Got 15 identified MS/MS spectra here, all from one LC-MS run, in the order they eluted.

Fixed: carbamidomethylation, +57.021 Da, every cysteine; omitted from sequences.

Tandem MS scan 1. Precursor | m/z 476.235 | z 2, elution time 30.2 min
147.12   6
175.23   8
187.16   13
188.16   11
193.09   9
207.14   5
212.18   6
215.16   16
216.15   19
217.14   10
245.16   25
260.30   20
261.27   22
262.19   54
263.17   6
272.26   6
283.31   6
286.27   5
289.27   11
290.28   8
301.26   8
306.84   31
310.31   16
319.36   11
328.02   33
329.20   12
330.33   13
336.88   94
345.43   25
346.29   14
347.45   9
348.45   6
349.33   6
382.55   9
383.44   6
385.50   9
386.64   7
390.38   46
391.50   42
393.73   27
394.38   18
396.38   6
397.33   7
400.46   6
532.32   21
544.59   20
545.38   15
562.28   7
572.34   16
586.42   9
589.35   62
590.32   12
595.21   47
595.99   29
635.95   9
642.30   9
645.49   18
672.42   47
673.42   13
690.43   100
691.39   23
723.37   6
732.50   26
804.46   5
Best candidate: M(ox)LEMGLNK
Probability correct: 0.98
Calculated mass: 950.4565 Da
Intensity explained: 9%
Protein: Asparagine--tRNA ligase (asnS, P58694)
Annotated peaks:
b3 390.38
y6 or b6 691.39
y2 or b2 261.27
y5 562.28
y1 147.12
y7 804.46

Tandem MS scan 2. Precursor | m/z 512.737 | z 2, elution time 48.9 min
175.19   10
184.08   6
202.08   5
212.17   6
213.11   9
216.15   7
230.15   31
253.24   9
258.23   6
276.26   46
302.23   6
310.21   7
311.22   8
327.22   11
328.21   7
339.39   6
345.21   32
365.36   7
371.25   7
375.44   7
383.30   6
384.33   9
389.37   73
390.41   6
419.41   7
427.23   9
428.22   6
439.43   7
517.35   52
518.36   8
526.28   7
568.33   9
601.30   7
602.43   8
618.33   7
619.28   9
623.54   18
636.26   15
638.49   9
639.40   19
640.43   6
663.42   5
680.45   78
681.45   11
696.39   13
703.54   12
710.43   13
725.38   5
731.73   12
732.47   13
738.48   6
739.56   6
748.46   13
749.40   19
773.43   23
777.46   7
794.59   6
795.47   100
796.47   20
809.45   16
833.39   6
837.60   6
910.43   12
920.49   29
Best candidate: NDDYQITR
Probability correct: 0.99
Calculated mass: 1023.4621 Da
Intensity explained: 61%
Annotated peaks:
y6 795.47
y5 680.45
y3 389.37
y4 517.35
y2 276.26
b3 345.21
b2 230.15
y6 iso1 796.47
b6 749.40
b5 636.26
y7 910.43
b3-H2O 327.22
y5 iso1 681.45
y1 175.19
b2-NH3 213.11
b5-NH3 619.28
y4 iso1 518.36
y3-H2O 371.25
b5-H2O 618.33
y6-H2O 777.46
b7-NH3 833.39
y3 iso1 390.41
y2-H2O 258.23
b2-H2O 212.17
a2 202.08
y5-NH3 663.42

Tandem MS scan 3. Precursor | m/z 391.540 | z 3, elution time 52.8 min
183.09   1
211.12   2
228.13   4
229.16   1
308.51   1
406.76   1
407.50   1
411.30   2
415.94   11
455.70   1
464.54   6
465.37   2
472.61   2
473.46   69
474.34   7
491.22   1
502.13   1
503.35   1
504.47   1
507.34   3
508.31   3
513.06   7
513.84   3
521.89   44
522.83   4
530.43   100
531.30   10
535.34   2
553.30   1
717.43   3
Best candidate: INDLTNHFAK
Probability correct: 0.99
Calculated mass: 1171.5986 Da
Intensity explained: 63%
Protein: Small ribosomal subunit protein uS15 (rpsO, Q6MMS3)
Annotated peaks:
y9²⁺ 530.43
y8²⁺ 473.46
y7²⁺ 415.94
b2 228.13
y6 717.43
b2-NH3 211.12

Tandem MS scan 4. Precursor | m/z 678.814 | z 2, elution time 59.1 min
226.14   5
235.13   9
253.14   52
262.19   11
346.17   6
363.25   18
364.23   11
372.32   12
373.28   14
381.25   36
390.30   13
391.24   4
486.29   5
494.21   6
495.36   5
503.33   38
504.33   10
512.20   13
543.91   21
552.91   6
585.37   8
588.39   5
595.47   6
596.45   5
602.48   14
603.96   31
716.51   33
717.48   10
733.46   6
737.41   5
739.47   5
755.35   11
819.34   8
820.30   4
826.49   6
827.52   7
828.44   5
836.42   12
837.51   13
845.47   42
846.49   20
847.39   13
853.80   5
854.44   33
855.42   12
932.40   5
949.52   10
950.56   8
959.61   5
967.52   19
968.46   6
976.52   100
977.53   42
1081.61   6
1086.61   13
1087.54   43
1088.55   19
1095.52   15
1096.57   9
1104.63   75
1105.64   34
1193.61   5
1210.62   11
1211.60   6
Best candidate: DHQMENVLQDK
Probability correct: 0.99
Calculated mass: 1355.6140 Da
Intensity explained: 80%
Protein: Endonuclease MutS2 (mutS2, A0A1Z3NA11)
Annotated peaks:
y8 976.52
y9 1104.63
b2 253.14
y7 845.47
y8 iso1 977.53
y4 503.33
b3 381.25
y9 iso1 1105.64
b7 854.44
y6 716.51
y9-H2O²⁺ 543.91
y7 iso1 846.49
b8 967.52
b3-H2O 363.25
b9 1095.52
y3-NH3 373.28
y5 602.48
y9-H2O 1086.61
b4 512.20
y3 390.30
b7 iso1 855.42
b7-H2O 836.42
y3-H2O 372.32
b6 755.35
b10 1210.62
y2 262.19
b8-H2O 949.52
y6 iso1 717.48
y4 iso1 504.33
b2-H2O 235.13
b9 iso1 1096.57
y5-NH3 585.37
b8-H2O iso1 950.56
y7-H2O 827.52
b8 iso1 968.46
b4-H2O 494.21
b10 iso1 1211.60
y9²⁺ 552.91
a7 826.49
b6-H2O 737.41
y4-NH3 486.29
y8-NH3 959.61
b10-NH3 1193.61
y3 iso1 391.24

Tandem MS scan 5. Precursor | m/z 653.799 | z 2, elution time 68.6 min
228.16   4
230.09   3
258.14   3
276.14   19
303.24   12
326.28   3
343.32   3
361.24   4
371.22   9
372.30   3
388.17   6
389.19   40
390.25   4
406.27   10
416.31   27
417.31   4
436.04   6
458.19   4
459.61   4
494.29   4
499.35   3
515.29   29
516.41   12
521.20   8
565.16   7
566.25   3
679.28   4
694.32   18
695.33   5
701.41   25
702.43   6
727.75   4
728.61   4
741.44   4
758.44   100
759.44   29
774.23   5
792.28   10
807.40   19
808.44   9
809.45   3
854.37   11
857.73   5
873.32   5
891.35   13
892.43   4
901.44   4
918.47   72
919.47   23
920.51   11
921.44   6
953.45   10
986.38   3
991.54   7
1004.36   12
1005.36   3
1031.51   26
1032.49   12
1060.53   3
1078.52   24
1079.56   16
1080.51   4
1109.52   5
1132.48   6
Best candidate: CDLCGGEVIQR
Probability correct: 0.99
Calculated mass: 1305.5806 Da
Intensity explained: 68%
Protein: Adenylate kinase (adk, P61115)
Annotated peaks:
y7 758.44
y8 918.47
b3 389.19
y4 515.29
y7 iso1 759.44
y3 416.31
y9 1031.51
y6 701.41
y8 iso1 919.47
b2 276.14
b8 891.35
b9 1004.36
y9 iso1 1032.49
y2 303.24
b7 792.28
b3-H2O 371.22
a4 521.20
b10 1132.48
y6 iso1 702.43
b8-H2O 873.32
b7-H2O 774.23
b3 iso1 390.25
a3 361.24
y7-NH3 741.44
y3 iso1 417.31
y8-NH3 901.44
b8 iso1 892.43
b2-H2O 258.14
b9 iso1 1005.36
b9-H2O 986.38

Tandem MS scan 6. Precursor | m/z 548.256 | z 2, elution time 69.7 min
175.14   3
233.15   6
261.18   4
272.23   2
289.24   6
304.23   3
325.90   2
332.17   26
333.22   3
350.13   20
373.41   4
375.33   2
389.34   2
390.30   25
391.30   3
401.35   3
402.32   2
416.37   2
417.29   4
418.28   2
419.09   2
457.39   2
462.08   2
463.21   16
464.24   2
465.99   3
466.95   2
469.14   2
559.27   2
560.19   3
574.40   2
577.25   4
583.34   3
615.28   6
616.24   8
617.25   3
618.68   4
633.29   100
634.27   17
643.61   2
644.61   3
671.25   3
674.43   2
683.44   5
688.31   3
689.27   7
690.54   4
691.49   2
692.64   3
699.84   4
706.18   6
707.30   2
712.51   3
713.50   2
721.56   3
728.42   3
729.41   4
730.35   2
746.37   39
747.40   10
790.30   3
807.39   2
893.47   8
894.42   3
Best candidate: DSFLNETNR
Probability correct: 0.99
Calculated mass: 1094.4993 Da
Intensity explained: 75%
Protein: GDP-perosamine synthase (Bd1679, Q6MMF4)
Annotated peaks:
y5 633.29
y6 746.37
b3-H2O 332.17
y3 390.30
b3 350.13
y5 iso1 634.27
b4 463.21
y6 iso1 747.40
y5-NH3 616.24
y7 893.47
b6-NH3 689.27
y5-H2O 615.28
y2 289.24
y6-NH3 729.41
b5 577.25
b5-NH3 560.19
y3 iso1 391.30
y7 iso1 894.42
b6-H2O 688.31
y6-H2O 728.42
y5-NH3 iso1 617.25
b7-NH3 790.30
b4 iso1 464.24
y6-NH3 iso1 730.35
b7 807.39
y2-NH3 272.23
b5-H2O 559.27

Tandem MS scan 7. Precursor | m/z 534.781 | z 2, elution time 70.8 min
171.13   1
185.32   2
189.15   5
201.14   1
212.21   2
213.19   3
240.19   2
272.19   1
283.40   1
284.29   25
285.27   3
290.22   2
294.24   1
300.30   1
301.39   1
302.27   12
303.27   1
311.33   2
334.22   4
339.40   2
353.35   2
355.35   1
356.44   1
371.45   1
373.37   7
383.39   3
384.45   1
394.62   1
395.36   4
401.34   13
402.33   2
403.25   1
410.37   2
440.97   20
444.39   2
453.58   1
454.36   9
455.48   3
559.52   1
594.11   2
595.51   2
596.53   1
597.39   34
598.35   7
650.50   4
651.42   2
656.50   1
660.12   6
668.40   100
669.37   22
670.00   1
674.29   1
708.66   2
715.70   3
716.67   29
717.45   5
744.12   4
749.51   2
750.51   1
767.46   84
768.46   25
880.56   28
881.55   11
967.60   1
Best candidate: TSIVASDTFK
Probability correct: 0.99
Calculated mass: 1067.5499 Da
Intensity explained: 80%
Protein: diguanylate cyclase (B9G79_14755, A0A1Z3NB86)
Annotated peaks:
y6 668.40
y7 767.46
y5 597.39
y8 880.56
y7 iso1 768.46
b3-H2O 284.29
y6 iso1 669.37
y8²⁺ 440.97
b4 401.34
b3 302.27
y8 iso1 881.55
b5-H2O 454.36
y5 iso1 598.35
a4 373.37
b2 189.15
y6-H2O 650.50
y3 395.36
b4-H2O 383.39
b5-H2O iso1 455.48
a5 444.39
y7-H2O 749.51
b4 iso1 402.33

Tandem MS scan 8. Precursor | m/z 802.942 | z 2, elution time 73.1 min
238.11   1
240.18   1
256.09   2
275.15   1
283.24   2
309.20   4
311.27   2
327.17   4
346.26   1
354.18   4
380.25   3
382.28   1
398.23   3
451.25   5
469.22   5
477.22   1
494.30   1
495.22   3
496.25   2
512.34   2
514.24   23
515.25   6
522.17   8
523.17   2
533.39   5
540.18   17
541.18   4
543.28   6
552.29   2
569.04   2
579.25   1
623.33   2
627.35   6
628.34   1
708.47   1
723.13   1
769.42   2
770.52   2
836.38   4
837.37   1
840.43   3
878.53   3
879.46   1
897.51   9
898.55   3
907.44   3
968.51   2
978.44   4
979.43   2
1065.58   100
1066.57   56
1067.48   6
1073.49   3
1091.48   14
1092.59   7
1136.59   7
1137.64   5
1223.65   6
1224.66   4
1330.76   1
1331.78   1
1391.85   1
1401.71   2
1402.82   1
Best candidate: AAAPASAPAGAAALPAAAGK
Probability correct: 0.99
Calculated mass: 1603.8682 Da
Intensity explained: 84%
Protein: Dihydrolipoyllysine-residue succinyltransferase component of 2-oxoglutarate dehydrogenase complex (sucB, Q6MJP1)
Annotated peaks:
y13 1065.58
y13 iso1 1066.57
y6 514.24
b7 540.18
b14 1091.48
y11 897.51
b7-H2O 522.17
b14 iso1 1092.59
y14 1136.59
y7 627.35
y6 iso1 515.25
y15 1223.65
b6 469.22
y14 iso1 1137.64
b6-H2O 451.25
y13²⁺ 533.39
b13 978.44
b7 iso1 541.18
a5 354.18
b11 836.38
y15 iso1 1224.66
y10 840.43
b14-H2O 1073.49
b12 907.44
y11 iso1 898.55
y9 769.42
a4 283.24
a7 512.34
b4 311.27
b18 1401.71
b13 iso1 979.43
y7 iso1 628.34
b11 iso1 837.37
b18 iso1 1402.82
y3 275.15

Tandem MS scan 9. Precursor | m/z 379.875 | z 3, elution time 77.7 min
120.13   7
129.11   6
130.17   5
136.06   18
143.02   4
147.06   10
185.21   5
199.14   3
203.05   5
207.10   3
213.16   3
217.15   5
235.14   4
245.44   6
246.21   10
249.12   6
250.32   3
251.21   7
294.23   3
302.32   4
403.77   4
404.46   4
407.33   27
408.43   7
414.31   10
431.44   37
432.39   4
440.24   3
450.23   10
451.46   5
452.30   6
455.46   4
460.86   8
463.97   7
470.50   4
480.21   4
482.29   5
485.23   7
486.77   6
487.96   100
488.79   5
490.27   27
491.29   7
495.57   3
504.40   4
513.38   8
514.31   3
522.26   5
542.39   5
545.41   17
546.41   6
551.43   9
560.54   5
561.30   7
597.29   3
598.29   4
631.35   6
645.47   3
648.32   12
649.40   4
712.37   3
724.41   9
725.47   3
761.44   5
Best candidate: YLHYALMVK
Probability correct: 0.99
Calculated mass: 1136.6052 Da
Intensity explained: 50%
Annotated peaks:
y8²⁺ 487.96
y7²⁺ 431.44
y4 490.27
imm. Y 136.06
b5 648.32
y1 147.06
b3 414.31
y2 246.21
y6 724.41
y5 561.30
y4 iso1 491.29
y1-H2O 129.11
a2 249.12
b6 761.44
b5 iso1 649.40
y6 iso1 725.47

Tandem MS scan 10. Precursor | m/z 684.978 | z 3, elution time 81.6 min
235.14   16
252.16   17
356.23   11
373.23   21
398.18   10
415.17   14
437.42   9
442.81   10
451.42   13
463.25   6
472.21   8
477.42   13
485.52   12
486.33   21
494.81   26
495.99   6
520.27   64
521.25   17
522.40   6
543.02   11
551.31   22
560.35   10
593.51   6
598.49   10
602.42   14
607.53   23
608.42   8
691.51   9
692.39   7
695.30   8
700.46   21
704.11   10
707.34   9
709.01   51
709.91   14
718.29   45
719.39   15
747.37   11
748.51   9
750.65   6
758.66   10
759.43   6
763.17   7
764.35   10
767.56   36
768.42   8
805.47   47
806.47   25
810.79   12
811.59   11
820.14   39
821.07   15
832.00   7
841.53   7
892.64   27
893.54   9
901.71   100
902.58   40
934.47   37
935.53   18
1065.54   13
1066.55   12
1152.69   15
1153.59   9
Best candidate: NHYYEGHSMESVVFPTR
Probability correct: 0.99
Calculated mass: 2051.9160 Da
Intensity explained: 63%
Annotated peaks:
y15²⁺ 901.71
y4 520.27
b12-H2O²⁺ 709.01
y7 805.47
y6 or b12²⁺ 718.29
y14²⁺ 820.14
y8 934.47
b13²⁺ 767.56
b8²⁺ 494.81
y7 iso1 806.47
b9-H2O²⁺ 551.31
y3 373.23
y6-H2O 700.46
y8 iso1 935.53
b2 252.16
y4 iso1 521.25
y10 1152.69
b3 415.17
b7²⁺ 451.42
y9 1065.54
y3-NH3 356.23
b3-NH3 398.18
b9²⁺ 560.35
b6 764.35
y10 iso1 1153.59
b5 707.34
b14-H2O²⁺ 832.00
b15³⁺ 593.51

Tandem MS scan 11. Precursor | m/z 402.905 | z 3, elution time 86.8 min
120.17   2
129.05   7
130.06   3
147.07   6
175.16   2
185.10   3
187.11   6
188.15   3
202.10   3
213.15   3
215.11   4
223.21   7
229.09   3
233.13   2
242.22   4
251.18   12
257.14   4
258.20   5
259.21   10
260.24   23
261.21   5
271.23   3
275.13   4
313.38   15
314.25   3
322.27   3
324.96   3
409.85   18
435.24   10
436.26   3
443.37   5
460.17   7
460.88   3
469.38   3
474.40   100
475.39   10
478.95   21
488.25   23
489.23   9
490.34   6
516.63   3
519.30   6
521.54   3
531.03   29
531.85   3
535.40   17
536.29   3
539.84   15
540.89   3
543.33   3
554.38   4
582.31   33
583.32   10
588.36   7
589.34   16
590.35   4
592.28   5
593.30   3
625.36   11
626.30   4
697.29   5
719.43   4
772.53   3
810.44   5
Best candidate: HLALFHVELK
Probability correct: 0.99
Calculated mass: 1205.6921 Da
Intensity explained: 66%
Protein: Uncharacterized protein (B9G79_17355, A0A1Z3NCP3)
Annotated peaks:
b8²⁺ 474.40
b5 582.31
b9²⁺ 531.03
y4 488.25
y2 260.24
y8²⁺ 478.95
b7²⁺ 409.85
y9²⁺ 535.40
y5²⁺ 313.38
b2 251.18
y5 625.36
b5 iso1 583.32
b4 435.24
y4 iso1 489.23
a2 223.21
y1-H2O 129.05
y1 147.07
y7²⁺ 443.37
y5 iso1 626.30
b6 719.43
b3 322.27
y6 772.53
b4 iso1 436.26
b2-H2O 233.13

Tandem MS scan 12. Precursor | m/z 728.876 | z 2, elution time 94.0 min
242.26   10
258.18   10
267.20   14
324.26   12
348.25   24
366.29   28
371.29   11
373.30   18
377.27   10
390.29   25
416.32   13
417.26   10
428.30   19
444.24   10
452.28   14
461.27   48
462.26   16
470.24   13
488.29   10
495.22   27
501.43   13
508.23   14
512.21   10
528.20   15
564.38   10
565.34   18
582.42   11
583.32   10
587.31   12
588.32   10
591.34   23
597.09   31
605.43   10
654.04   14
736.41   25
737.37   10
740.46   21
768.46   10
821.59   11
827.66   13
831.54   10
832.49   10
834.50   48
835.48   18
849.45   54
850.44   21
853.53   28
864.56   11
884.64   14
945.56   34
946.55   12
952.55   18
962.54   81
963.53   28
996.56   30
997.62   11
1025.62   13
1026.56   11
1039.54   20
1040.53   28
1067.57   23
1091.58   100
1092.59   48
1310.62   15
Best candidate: DLHEQLLFANEK
Probability correct: 0.99
Calculated mass: 1455.7358 Da
Intensity explained: 61%
Annotated peaks:
y9 1091.58
y8 962.54
b7 849.45
y4 461.27
y9 iso1 1092.59
y7 834.50
y8-NH3 945.56
b8 996.56
b3 366.29
y8 iso1 963.53
b4 495.22
y3 390.29
b6 736.41
b3-H2O 348.25
b9 1067.57
y5-NH3 or b10²⁺ 591.34
b7 iso1 850.44
a9 1039.54
y7 iso1 835.48
y4 iso1 462.26
b11 1310.62
y8-NH3 iso1 946.55
b8 iso1 997.62
y2-H2O 258.18
b6 iso1 737.37
y4-NH3 444.24
b7-H2O 831.54

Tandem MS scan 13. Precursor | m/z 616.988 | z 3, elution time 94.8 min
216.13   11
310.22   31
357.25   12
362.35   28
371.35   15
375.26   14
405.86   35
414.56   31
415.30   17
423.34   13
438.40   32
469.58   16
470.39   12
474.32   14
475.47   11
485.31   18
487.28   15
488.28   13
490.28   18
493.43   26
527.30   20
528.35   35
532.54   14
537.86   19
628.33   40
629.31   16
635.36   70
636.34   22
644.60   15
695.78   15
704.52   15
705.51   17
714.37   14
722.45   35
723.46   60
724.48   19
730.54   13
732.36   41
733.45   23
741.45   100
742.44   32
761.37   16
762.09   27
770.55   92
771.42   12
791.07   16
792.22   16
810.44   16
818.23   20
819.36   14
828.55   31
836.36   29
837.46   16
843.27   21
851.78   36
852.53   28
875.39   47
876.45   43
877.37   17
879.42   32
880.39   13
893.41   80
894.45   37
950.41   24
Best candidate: HIYLTISQGNSPDIYK
Probability correct: 0.99
Calculated mass: 1847.9418 Da
Intensity explained: 49%
Protein: Tol-Pal system protein TolB (tolB, Q6MRB2)
Annotated peaks:
b6 741.45
b14²⁺ 770.55
y8 893.41
y5 635.36
b6-H2O 723.46
b5 628.33
y8 iso1 894.45
b15²⁺ 851.78
y6 722.45
b6 iso1 742.44
y2 310.22
b7 828.55
y7 836.36
y5 iso1 636.34
b4 527.30
b6-H2O iso1 724.48
b14-H2O²⁺ 761.37
y7 iso1 837.46
b7-H2O 810.44
b5 iso1 629.31
b6²⁺ 371.35
y3 423.34

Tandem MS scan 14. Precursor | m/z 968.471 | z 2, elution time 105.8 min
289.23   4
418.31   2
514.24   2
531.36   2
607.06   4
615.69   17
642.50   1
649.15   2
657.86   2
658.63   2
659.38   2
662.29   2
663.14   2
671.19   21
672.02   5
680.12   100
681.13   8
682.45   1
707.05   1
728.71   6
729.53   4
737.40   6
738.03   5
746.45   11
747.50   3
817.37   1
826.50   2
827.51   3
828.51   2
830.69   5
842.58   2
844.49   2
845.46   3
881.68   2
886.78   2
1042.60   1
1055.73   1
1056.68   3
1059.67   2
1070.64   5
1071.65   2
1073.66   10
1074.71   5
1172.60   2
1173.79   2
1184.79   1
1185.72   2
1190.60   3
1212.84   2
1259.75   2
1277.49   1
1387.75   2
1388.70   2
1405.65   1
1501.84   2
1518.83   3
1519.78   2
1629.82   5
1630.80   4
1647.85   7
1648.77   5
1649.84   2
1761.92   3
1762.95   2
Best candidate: EFGEDERLTLSQIENR
Probability correct: 0.99
Calculated mass: 1934.9334 Da
Intensity explained: 71%
Annotated peaks:
y11²⁺ 680.12
y11-H2O²⁺ 671.19
y10²⁺ 615.69
y6 746.45
y9 1073.66
b14 1647.85
y12²⁺ 737.40
y14²⁺ 830.69
y9 iso1 1074.71
b14 iso1 1648.77
b14-H2O 1629.82
y2 289.23
b13 1518.83
b7-H2O 845.46
y6 iso1 747.50
b10 1190.60
b15 1761.92
y9-NH3 1056.68
b10-H2O 1172.60
y5 659.38
b11-H2O 1259.75
y4 531.36
b12-H2O 1387.75
b15 iso1 1762.95
b13 iso1 1519.78
b10-H2O iso1 1173.79

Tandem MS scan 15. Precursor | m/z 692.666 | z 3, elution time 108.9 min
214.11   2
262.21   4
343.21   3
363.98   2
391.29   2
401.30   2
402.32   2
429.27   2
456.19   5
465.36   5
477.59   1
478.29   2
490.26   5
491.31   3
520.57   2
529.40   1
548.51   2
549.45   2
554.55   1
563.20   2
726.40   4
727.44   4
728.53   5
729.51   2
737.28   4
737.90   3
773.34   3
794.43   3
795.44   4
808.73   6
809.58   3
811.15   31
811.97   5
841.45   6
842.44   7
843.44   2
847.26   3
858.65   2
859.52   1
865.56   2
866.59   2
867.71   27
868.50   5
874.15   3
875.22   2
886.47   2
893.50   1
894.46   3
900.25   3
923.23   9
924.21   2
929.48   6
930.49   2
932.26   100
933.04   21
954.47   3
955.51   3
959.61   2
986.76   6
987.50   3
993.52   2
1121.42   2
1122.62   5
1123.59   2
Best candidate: NVEIFEWTQPNSIM(ox)HSK
Probability correct: 0.90
Calculated mass: 2074.9782 Da
Intensity explained: 52%
Protein: PLD phosphodiesterase domain-containing protein (Bd1257, Q6MNJ6)
Annotated peaks:
y15²⁺ 932.26
y13²⁺ 811.15
y14²⁺ 867.71
y15-H2O²⁺ 923.23
y8 929.48
y8²⁺ 465.36
y12²⁺ 737.28
b3 343.21
y8 iso1 930.49
b2 214.11

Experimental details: Experimental condition: organism: Bdellovibrio bacteriovorus; material: cells; extract: sucrose gradient top fraction (soluble cytosolic proteins); method: LTQ Orbitrap Velos, CID, 120 min stepped gradient. The peptides result from digestion with trypsin. Frag. method: CID. Low-resolution MS/MS; allow 0.5 m/z on fragment masses.